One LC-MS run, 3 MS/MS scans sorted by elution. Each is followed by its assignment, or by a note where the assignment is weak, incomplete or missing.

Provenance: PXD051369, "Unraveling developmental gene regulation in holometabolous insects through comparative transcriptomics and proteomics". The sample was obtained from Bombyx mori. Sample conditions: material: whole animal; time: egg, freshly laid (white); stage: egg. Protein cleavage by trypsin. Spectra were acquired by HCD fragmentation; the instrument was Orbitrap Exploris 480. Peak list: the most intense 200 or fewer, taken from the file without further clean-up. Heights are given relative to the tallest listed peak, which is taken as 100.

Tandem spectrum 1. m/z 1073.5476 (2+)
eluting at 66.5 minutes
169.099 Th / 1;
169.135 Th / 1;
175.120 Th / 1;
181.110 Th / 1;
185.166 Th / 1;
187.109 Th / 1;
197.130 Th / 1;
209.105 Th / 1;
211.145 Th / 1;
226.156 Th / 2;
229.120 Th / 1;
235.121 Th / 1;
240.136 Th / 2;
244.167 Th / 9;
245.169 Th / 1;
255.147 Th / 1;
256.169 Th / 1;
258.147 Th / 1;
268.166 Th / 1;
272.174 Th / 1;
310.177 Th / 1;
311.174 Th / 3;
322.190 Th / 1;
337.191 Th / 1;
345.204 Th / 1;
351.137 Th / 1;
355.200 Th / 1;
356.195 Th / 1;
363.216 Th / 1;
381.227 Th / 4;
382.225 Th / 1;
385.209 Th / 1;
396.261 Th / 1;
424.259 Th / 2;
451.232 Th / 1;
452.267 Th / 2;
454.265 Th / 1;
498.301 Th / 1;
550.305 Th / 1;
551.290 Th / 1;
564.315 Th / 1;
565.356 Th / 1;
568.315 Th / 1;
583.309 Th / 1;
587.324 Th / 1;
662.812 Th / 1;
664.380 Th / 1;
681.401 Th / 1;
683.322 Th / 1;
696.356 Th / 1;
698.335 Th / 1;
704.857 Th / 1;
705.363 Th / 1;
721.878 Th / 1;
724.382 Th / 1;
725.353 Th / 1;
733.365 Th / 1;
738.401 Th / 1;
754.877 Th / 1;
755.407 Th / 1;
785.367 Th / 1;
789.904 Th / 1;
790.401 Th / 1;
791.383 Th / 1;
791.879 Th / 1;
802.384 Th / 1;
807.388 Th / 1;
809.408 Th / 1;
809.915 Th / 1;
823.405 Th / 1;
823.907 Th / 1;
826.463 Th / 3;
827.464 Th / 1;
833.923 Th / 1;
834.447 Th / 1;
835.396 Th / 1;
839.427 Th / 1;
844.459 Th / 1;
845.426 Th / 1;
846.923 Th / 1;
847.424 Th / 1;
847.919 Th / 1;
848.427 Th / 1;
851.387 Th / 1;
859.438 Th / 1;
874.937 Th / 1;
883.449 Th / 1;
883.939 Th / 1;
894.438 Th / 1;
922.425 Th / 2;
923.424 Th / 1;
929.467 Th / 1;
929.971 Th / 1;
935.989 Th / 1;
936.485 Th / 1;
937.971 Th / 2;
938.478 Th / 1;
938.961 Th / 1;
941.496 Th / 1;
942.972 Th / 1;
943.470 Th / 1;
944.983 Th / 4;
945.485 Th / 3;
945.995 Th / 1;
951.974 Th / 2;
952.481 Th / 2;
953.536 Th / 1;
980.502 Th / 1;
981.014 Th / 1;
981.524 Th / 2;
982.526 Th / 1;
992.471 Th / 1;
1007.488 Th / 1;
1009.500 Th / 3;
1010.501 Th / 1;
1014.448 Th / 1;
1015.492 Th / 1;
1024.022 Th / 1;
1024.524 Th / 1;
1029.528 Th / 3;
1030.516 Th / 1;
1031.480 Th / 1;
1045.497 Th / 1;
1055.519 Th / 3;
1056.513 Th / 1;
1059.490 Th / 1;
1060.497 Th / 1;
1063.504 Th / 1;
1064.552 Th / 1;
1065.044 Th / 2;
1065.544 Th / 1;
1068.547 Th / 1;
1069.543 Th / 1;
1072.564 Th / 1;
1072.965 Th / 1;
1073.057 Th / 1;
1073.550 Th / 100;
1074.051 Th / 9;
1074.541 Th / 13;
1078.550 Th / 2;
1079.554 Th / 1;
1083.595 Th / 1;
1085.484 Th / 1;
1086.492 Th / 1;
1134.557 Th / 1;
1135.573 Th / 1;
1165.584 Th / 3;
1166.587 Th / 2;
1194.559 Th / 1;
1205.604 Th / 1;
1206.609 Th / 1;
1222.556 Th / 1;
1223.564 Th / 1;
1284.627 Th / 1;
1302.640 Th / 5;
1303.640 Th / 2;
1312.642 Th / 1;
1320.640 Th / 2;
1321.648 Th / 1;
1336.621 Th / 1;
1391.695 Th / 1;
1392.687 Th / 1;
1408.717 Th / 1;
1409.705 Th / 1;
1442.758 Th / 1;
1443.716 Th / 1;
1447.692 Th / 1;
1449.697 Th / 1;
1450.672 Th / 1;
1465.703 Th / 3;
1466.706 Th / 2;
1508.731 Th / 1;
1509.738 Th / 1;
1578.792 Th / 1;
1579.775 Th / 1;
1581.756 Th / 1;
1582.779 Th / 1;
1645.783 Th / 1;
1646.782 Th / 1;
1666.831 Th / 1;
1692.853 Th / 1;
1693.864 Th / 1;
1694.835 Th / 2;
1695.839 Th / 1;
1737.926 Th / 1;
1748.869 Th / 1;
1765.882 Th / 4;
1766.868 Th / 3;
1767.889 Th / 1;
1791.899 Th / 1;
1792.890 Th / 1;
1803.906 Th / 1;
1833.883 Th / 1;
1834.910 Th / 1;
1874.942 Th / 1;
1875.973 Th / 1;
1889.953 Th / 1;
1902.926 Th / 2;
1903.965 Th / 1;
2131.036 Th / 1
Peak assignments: y2 +PK at 244.17; y3 +H at 381.23; y4 +A at 452.27; y5 +L at 565.36; y7 +AW[Trp->Kynurenin] at 826.46; y8 +D at 941.50; y9 +H at 1078.55; y10 +S at 1165.58; y11 +H at 1302.64; y12 +Y at 1465.70; y12^2+ at 733.37; y13 +L at 1578.79; y13^2+ at 789.90; y14 +N at 1692.85; y14^2+ at 846.92; y15 +V at 1791.90; y16^2+ +P at 944.98; y17^2+ +A at 980.50; y18^2+ +S at 1024.02; b2 +VS at 187.11; b3 +A at 258.15; b4 +P at 355.20; b5 +V at 454.27; b6 +N at 568.32; b7 +L at 681.40; b8 +Y at 844.46; b9 +H at 981.52; b10 +S at 1068.55; b11 +H at 1205.60; b12 +D at 1320.64; b13 +A at 1391.70; b14 +W[Trp->Kynurenin] at 1581.76; b14^2+ at 791.38; b15 +L at 1694.84; b16 +A at 1765.88; b16^2+ at 883.45; b17 +H at 1902.93; b17^2+ at 951.97; y2-18 at 226.16; y3-18 at 363.22; y6-17 at 738.40; y11-18 at 1284.63; y12-18 at 1447.69; y16-18^2+ at 935.99; y16-17^2+ at 936.49; y18-17^2+ at 1015.49; b2-18 at 169.10; b3-18 at 240.14; b4-18 at 337.19; b6-18 at 550.31; b6-17 at 551.29; b7-17 at 664.38; b16-17 at 1748.87; b16-17^2+ at 874.94; b17-18^2+ at 942.97; b17-17^2+ at 943.47; a17 at 1874.94; precursor-18^2+ at 1064.55; precursor^2+ at 1073.55; internal PV-28 at 169.14; internal AH-28 at 181.11; internal PV at 197.13; internal AH at 209.11; internal HP at 235.12; internal APV at 268.17; internal PVN at 311.17; internal LAH at 322.19; internal PVNL at 424.26; internal PVNLY at 587.32; internal PVNLYH at 724.38; y2 isotope at 245.17; y13^2+ isotope at 790.40; b14^2+ isotope at 791.88; y7 isotope at 827.46; y14^2+ isotope at 847.42; y14^2+ 2nd isotope at 847.92; y14^2+ 3rd isotope at 848.43; y16^2+ isotope at 945.49; y16^2+ 2nd isotope at 946.00; b17^2+ isotope at 952.48; b9 isotope at 982.53; y18^2+ isotope at 1024.52; precursor-18^2+ isotope at 1065.04; precursor-18^2+ 2nd isotope at 1065.54; b10 isotope at 1069.54; precursor^2+ isotope at 1074.05; y9 isotope at 1079.55; y10 isotope at 1166.59; b11 isotope at 1206.61; y11 isotope at 1303.64; b12 isotope at 1321.65; b13 isotope at 1392.69; y12 isotope at 1466.71; y14 isotope at 1693.86; b15 isotope at 1695.84; y15 isotope at 1792.89
Plausible peptides:
1) VSAPVNLYHSHDAW[Trp->Kynurenin]LAHPK	90%
PTMs: oxidation to kynurenine on W14
Organism: Bombyx mori

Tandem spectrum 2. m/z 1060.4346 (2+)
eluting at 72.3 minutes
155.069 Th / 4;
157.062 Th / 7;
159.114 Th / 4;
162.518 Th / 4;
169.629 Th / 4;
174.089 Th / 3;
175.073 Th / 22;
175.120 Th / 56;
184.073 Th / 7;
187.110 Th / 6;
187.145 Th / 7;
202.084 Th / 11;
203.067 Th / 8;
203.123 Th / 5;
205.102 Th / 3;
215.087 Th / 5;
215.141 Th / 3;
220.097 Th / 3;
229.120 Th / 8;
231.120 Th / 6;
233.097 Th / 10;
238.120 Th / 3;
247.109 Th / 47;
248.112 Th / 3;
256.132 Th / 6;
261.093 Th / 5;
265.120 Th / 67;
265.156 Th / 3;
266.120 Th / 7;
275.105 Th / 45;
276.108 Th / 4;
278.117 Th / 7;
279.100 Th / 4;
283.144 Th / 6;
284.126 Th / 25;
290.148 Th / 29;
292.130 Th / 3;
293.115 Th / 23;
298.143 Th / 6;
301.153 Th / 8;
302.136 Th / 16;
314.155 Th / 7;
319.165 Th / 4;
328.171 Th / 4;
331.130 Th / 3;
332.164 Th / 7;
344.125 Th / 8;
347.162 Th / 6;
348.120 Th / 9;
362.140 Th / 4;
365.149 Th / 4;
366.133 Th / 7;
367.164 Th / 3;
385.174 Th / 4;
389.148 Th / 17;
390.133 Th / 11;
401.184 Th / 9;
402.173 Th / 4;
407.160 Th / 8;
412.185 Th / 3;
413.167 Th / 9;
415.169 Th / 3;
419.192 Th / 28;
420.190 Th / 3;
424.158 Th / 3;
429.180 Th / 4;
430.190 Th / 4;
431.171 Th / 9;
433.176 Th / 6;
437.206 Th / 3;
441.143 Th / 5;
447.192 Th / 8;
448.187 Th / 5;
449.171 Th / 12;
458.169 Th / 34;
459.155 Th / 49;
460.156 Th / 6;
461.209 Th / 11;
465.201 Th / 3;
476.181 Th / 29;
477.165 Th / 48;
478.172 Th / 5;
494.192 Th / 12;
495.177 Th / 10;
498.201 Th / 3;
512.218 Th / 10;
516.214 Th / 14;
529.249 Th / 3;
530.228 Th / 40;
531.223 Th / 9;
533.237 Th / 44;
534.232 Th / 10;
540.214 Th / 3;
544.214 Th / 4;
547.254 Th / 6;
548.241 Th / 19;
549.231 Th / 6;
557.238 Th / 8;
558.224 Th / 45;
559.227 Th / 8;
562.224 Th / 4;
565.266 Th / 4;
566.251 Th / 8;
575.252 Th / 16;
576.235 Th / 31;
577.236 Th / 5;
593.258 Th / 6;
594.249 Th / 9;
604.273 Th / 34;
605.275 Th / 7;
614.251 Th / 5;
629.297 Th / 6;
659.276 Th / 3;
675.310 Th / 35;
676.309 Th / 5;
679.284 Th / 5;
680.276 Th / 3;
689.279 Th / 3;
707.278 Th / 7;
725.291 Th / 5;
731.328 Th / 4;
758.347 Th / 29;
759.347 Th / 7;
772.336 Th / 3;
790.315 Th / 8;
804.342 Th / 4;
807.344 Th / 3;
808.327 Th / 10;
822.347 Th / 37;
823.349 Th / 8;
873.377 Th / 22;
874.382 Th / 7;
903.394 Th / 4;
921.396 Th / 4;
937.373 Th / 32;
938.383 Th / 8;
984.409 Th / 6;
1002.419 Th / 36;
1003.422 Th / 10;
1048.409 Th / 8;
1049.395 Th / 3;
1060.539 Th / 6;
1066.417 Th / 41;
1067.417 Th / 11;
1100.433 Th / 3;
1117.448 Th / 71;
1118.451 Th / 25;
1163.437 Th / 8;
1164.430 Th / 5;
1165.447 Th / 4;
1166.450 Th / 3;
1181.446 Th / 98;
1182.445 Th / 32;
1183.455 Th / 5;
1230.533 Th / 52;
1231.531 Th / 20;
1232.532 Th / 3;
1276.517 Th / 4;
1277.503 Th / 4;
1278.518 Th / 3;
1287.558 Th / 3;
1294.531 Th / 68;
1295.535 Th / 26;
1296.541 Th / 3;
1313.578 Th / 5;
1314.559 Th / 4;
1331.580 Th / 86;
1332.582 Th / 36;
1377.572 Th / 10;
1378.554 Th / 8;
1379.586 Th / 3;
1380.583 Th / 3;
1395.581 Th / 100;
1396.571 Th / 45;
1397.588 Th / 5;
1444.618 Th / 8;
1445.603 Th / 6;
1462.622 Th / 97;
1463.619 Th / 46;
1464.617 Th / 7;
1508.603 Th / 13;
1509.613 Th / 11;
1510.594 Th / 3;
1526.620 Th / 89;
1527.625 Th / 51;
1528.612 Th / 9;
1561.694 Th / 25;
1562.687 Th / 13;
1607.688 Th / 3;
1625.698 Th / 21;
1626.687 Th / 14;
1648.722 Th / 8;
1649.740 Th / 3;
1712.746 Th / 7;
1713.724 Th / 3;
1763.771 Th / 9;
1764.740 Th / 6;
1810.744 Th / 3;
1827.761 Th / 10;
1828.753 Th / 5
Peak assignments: y1 +R at 175.12; y2 +D at 290.15; y3 +E at 419.19; y4 +N at 533.24; y5 +A at 604.27; y6 +A at 675.31; y7 +M[Oxidation] at 822.35; y8 +D at 937.37; y9 +E at 1066.42; y10 +D at 1181.45; y11 +L at 1294.53; y12 +T at 1395.58; y13 +M at 1526.62; y14 +V at 1625.70; b2 +EY at 293.12; b3 +N at 407.16; b4 +S at 494.19; b5 +V at 593.26; y3-18 at 401.18; y4-17 at 516.21; y7-64 at 758.35; y7-18 at 804.34; y8-64 at 873.38; y9-64 at 1002.42; y9-18 at 1048.41; y9-17 at 1049.40; y10-64 at 1117.45; y10-18 at 1163.44; y11-64 at 1230.53; y11-18 at 1276.52; y11-17 at 1277.50; y12-64 at 1331.58; y12-18 at 1377.57; y12-17 at 1378.55; y13-64 at 1462.62; y13-18 at 1508.60; y14-64 at 1561.69; y14-18 at 1607.69; y15-64 at 1648.72; b2-18 at 275.11; b3-18 at 389.15; b3-17 at 390.13; b4-18 at 476.18; b4-17 at 477.17; b5-18 at 575.25; b5-17 at 576.24; b6-17 at 707.28; b7-18 at 807.34; b7-17 at 808.33; a2 at 265.12; a5 at 565.27; internal SV-28 at 159.11; internal NS-28 at 174.09; internal NS-18 at 184.07; internal SV at 187.11; internal TL-28 at 187.15; internal NS at 202.08; internal VM-28 at 203.12; internal MT-28 at 205.10; internal MT-18 at 215.09; internal TL at 215.14; internal LD at 229.12; internal VM at 231.12; internal MT at 233.10; internal YN at 278.12; internal NSV-18 at 283.14; internal NSV at 301.15; internal VMT-18 at 314.16; internal VMT at 332.16; internal YNS at 365.15; internal MTLD at 461.21; b2-18 isotope at 276.11; b4-17 isotope at 478.17; b5-17 isotope at 577.24; y5 isotope at 605.28; y6 isotope at 676.31; y7-64 isotope at 759.35; y7 isotope at 823.35; y8-64 isotope at 874.38; y8 isotope at 938.38; y9-64 isotope at 1003.42; y9 isotope at 1067.42; y10-64 isotope at 1118.45; y10 isotope at 1182.45; y10 2nd isotope at 1183.46; y11-64 isotope at 1231.53; y11-64 2nd isotope at 1232.53; y11 isotope at 1295.54; y11 2nd isotope at 1296.54; y12-64 isotope at 1332.58; y13-64 isotope at 1463.62; y13-64 2nd isotope at 1464.62; y13-18 isotope at 1509.61; y13 isotope at 1527.63; y14-64 isotope at 1562.69; y14 isotope at 1626.69
Plausible peptides:
1) EYNSVMTLDEDM[Oxidation]AANEDR at M+1	90%
PTMs: oxidation on M12

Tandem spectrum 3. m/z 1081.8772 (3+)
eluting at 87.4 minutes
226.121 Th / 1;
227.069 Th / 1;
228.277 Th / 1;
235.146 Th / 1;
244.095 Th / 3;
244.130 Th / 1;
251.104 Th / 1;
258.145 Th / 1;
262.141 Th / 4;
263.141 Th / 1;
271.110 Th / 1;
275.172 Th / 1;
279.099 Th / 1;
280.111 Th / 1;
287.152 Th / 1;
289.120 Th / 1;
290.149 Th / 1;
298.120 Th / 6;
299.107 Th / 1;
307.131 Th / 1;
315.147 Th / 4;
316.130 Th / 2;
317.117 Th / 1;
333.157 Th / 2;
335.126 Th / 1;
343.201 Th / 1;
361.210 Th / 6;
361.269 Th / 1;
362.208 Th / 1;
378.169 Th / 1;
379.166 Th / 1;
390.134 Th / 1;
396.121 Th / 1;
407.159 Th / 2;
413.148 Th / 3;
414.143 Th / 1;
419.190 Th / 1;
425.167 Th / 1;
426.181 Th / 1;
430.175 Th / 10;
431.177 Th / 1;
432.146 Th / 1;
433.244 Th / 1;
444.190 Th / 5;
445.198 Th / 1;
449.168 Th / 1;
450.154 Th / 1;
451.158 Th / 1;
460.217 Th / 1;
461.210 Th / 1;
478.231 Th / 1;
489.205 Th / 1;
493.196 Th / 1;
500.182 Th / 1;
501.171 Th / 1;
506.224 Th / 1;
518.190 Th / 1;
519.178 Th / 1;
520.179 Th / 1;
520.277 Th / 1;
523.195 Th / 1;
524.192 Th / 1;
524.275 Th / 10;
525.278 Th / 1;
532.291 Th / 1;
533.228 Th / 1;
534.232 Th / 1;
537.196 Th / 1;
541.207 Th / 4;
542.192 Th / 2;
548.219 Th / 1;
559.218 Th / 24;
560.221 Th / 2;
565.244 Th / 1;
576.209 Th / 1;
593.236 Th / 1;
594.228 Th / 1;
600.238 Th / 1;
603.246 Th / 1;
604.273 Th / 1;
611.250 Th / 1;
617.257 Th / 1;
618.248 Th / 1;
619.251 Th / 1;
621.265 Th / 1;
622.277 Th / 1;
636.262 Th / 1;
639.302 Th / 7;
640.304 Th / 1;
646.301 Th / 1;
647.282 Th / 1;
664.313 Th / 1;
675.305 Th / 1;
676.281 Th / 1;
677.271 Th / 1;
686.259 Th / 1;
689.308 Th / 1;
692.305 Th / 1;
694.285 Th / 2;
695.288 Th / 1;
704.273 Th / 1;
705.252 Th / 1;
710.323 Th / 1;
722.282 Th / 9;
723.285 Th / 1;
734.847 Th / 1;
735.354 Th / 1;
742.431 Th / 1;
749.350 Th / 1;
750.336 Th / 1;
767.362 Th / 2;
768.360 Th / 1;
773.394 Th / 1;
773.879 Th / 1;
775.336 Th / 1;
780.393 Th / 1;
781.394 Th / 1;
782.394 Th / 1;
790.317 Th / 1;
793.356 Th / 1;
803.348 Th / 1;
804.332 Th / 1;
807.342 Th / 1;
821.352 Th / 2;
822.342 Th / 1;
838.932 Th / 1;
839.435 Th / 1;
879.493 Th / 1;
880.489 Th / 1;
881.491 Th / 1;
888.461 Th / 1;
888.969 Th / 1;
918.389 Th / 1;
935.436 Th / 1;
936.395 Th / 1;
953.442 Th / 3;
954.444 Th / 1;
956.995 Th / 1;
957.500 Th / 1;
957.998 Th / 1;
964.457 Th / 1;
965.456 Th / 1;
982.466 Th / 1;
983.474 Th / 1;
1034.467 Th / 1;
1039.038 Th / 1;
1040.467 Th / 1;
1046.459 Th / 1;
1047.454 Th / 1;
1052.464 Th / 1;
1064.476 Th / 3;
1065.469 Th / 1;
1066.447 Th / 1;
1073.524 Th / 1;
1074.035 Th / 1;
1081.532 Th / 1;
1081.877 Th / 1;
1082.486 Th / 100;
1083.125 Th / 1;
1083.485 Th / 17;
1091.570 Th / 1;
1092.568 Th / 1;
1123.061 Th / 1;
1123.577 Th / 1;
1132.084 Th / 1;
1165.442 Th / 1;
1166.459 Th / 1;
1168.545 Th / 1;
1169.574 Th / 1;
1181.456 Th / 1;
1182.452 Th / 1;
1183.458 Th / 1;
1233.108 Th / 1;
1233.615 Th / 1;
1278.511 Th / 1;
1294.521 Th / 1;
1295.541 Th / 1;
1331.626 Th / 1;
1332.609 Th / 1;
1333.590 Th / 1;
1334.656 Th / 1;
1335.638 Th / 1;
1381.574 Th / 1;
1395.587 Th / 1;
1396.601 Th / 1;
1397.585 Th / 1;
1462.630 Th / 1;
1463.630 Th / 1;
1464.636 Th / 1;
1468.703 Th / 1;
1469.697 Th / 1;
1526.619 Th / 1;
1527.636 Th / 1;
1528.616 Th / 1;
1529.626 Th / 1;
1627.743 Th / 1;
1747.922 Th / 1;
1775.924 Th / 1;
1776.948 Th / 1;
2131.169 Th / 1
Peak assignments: y2 +QK at 275.17; y3 +S at 362.21; y4 +A at 433.24; y5 +S at 520.28; y7 +PY at 780.39; y8 +W[Oxidation] at 982.47; y11 +YSV at 1331.63; y12 +H at 1468.70; y12^2+ at 734.85; b4 at 532.29; b6 +PL at 742.43; b7 +H at 879.49; b9 +PD at 1091.57; b11 +QD at 1334.66; b14^2+ +QTL at 838.93; b15 +V at 1775.92; b15^2+ at 888.46; b16^2+ +H at 957.00; y2-17 at 258.15; y8-18 at 964.46; b2-17 at 287.15; b13-18^2+ at 773.39; b13-17^2+ at 773.88; b18-17^2+ at 1073.52; b19-17^2+ at 1123.06; a15 at 1747.92; precursor^3+ at 1081.88; y12^2+ isotope at 735.35; y7 isotope at 781.39; y7 2nd isotope at 782.39; b14^2+ isotope at 839.44; b7 isotope at 880.49; b7 2nd isotope at 881.49; b15^2+ isotope at 888.97; b16^2+ isotope at 957.50; b16^2+ 2nd isotope at 958.00; y8-18 isotope at 965.46; y8 isotope at 983.47; b18-17^2+ isotope at 1074.04; b9 isotope at 1092.57; y12 isotope at 1469.70
Plausible peptides:
1) FRVEPLHPDQDQTLVHYSVW[Oxidation]PYSASQK	35%